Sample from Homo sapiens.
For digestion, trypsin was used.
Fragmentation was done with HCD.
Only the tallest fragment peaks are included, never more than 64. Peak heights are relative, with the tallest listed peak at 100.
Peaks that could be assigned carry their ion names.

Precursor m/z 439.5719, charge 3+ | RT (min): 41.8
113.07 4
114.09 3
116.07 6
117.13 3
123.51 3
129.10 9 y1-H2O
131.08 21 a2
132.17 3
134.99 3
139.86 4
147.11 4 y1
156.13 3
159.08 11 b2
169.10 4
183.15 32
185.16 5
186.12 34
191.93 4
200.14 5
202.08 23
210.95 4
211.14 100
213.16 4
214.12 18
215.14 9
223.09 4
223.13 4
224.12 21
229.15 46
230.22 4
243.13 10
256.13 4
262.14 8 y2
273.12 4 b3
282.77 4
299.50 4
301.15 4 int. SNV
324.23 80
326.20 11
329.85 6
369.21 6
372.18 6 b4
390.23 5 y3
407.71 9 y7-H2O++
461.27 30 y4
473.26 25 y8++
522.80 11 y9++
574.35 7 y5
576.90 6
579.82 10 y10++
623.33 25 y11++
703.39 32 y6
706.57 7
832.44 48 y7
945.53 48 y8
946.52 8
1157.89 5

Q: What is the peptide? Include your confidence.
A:
1) ASNVLEEIAKDK	very high, 99%

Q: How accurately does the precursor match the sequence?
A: Computed m/z 439.5734, giving -3.4 ppm error.